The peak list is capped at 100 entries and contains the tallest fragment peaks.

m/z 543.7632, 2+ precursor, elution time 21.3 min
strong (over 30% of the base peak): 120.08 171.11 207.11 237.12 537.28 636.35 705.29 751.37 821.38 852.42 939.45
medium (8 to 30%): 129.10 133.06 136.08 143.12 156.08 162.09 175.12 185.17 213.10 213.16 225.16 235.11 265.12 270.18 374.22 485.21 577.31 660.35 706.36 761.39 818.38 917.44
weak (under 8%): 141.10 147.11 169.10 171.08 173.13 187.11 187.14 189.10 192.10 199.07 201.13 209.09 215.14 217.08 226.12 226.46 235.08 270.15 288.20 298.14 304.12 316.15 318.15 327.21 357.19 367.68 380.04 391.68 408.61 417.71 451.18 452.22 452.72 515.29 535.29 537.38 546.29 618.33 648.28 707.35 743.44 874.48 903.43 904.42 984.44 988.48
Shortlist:
1. FSTDVYAQR, almost certain, 99%
Modified residues: none
Calculated monoisotopic mass: 1085.5142 Da
Error: -2.1 ppm
Matched intensity: 43%
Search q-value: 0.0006
Fragment assignments:
m/z 120.08: immonium F
m/z 852.42: y7
m/z 537.28: y4
m/z 636.35: y5
m/z 939.45: y8
m/z 207.11: a2
m/z 751.37: y6
m/z 175.12: y1
m/z 374.22: y3
m/z 136.08: immonium Y
m/z 235.11: b2
m/z 318.15: b3-H2O
m/z 316.15: internal TDV
m/z 417.71: y7-H2O^2+
m/z 217.08: internal TD
m/z 199.07: internal TD-H2O
m/z 451.18: b4
m/z 357.19: y3-NH3
m/z 367.68: y6-NH3^2+
m/z 298.14: internal TDV-H2O

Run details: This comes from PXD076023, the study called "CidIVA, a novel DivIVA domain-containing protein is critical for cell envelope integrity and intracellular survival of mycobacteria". Experimental condition: organism: Mycobacterium smegmatis; material: cell lysate immunoprecipitate; treatment: anti-FLAG pull-down; time: 12 h growth. The sample was digested using trypsin. Instrument: orbitrap (fragmentation by HCD).